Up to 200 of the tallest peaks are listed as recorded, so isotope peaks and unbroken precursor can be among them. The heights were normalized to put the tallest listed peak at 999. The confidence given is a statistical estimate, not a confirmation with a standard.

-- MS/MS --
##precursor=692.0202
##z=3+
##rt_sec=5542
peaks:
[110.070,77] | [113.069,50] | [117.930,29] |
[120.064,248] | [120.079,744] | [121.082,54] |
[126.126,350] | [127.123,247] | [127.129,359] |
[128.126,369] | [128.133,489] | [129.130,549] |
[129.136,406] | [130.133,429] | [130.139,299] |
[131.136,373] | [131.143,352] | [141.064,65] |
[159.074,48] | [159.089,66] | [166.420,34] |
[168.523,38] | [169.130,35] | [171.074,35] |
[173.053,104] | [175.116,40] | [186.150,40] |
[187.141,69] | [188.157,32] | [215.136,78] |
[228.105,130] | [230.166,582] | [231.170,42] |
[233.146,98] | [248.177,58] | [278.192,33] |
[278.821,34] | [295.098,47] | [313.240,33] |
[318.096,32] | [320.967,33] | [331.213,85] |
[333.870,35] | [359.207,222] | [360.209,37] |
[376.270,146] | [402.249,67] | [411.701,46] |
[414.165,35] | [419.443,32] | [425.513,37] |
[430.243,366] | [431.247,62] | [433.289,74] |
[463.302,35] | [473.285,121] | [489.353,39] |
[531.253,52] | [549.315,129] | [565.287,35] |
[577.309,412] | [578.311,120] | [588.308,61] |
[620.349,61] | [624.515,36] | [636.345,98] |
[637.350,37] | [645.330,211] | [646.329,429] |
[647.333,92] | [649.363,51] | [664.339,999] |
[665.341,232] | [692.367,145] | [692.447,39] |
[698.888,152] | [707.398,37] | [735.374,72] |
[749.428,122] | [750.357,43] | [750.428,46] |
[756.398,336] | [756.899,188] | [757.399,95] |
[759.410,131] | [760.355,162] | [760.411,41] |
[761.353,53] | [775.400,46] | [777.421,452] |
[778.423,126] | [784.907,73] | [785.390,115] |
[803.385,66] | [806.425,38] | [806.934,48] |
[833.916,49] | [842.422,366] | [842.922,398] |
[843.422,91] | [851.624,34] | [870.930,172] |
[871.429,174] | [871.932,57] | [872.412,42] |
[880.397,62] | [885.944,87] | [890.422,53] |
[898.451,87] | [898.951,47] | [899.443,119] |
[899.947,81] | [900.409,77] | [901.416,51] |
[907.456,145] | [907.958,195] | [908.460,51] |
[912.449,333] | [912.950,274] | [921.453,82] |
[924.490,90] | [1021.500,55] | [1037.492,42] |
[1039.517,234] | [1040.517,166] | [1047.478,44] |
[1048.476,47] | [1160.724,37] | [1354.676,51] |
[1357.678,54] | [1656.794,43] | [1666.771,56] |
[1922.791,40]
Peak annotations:
120.064: y_1
233.146: y_2
359.207: b_1
430.243: b_2
577.309: b_3
664.339: b_4
777.421: b_5
924.490: b_6
1039.517: b_7
698.888: b_8++
756.398: b_9++
784.907: b_10++
842.422: b_11++
870.930: b_12++
921.453: b_13++
215.136: y_2-H2O
646.329: b_4-H2O
759.410: b_5-H2O
1021.500: b_7-H2O
833.916: b_11-NH3++
912.449: b_13-H2O++
331.213: a_1
402.249: a_2
549.315: a_3
636.345: a_4
749.428: a_5
141.064: internal GT-H2O
159.074: internal GT
173.053: internal DG
473.285: internal DK[TMT6plex]
588.308: internal DK[TMT6plex]D
620.349: internal FDK[TMT6plex]
645.330: internal DK[TMT6plex]DG
735.374: internal FDK[TMT6plex]D
120.079: imm(F)
230.166: tag ion
126.126: tag reporter
127.123: tag reporter
127.129: tag reporter
128.126: tag reporter
128.133: tag reporter
129.130: tag reporter
129.136: tag reporter
130.133: tag reporter
130.139: tag reporter
131.136: tag reporter
131.143: tag reporter
121.082: imm(F) iso1
231.170: tag ion iso1
360.209: b_1 iso1
431.247: b_2 iso1
578.311: b_3 iso1
637.350: a_4 iso1
647.333: b_4-H2O iso1
665.341: b_4 iso1
750.428: a_5 iso1
756.899: b_9++ iso1
757.399: b_9++ iso2
760.411: b_5-H2O iso1
778.423: b_5 iso1
842.922: b_11++ iso1
843.422: b_11++ iso2
871.429: b_12++ iso1
871.932: b_12++ iso2
912.950: b_13-H2O++ iso1
1040.517: b_7 iso1
Shortlist:
1) [TMT6plex]-EAFSLFDK[TMT6plex]DGDGTIT [0.99]
Modifications: a TMT 6/10/11-plex tag on the N-terminus and a TMT 6/10/11-plex tag on K8; Precursor mass error: -13.7 ppm; Matched intensity: 79%; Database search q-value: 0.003; Precursor neutral mass: 2073.039 Da; Stretches of unproven order: none

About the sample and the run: Sample: Mus musculus. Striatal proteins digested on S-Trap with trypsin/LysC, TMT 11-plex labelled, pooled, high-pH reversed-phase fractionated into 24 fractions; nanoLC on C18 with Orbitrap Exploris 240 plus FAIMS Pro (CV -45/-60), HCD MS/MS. Conditions of this sample: run type: fraction series; material: striatum; mixed conditions: vehicle + L-dopa and sitagliptin + L-dopa; fraction: fraction 05. Enzyme used for proteolysis: trypsin. Tandem mass spectra were obtained on Orbitrap Exploris 240 by means of HCD fragmentation.